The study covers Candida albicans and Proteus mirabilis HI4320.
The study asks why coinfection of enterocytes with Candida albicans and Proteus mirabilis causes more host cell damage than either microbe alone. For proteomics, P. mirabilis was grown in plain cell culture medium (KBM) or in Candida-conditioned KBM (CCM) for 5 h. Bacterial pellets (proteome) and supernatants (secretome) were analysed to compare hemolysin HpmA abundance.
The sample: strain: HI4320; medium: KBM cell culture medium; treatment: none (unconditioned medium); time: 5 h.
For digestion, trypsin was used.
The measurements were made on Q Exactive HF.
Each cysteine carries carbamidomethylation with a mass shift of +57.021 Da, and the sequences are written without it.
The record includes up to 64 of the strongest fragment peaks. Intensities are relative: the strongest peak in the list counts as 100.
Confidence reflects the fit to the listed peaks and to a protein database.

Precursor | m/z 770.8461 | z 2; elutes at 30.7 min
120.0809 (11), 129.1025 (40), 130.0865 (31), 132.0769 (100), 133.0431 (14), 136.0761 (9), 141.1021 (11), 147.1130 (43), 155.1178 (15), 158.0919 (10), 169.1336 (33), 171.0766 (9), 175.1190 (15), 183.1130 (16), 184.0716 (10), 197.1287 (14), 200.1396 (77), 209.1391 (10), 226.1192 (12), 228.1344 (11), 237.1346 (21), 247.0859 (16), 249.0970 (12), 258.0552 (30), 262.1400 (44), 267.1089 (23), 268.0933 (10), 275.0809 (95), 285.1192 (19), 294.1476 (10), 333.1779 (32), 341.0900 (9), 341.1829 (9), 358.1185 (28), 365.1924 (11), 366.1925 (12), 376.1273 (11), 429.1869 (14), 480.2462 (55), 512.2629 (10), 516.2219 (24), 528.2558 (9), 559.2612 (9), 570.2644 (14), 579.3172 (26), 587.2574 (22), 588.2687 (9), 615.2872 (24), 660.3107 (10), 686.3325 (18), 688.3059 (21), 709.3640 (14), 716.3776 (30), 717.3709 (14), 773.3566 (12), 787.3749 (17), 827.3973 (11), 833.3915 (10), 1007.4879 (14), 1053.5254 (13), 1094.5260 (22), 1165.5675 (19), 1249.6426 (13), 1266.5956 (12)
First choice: NCTASYQHVFADK, probability 0.99
Molecular formula: C66H97N19O22S | Matched intensity: 49% | Bond coverage: 10 of 12 | From protein: DUF406 family protein (PMI1809, B4EZH6) | Position in protein: 29-41 | Measured neutral mass: 1539.678 Da | Order not fixed by the main ion series: N1-C2, Y6-Q7
Ion assignments:
y(1)	147.1130
y(2)	262.1400
y(3)	333.1779
y(4)	480.2462
y(5)	579.3172
y(6)	716.3776
y(8)	1007.4879
y(9)	1094.5260
y(10)	1165.5675
y(11)	1266.5956
b(2)	275.0809
b(3)	376.1273
y(1)-H2O	129.1025
y(1)-NH3	130.0865
y(7)-NH3	827.3973
b(2)-NH3	258.0552
b(3)-H2O	358.1185
a(2)	247.0859
QHV internal	365.1924
YQH internal	429.1869
QHVF internal	512.2629
SYQH internal	516.2219
YQHV internal	528.2558
immonium F	120.0809
immonium C(cam)	133.0431
immonium Y	136.0761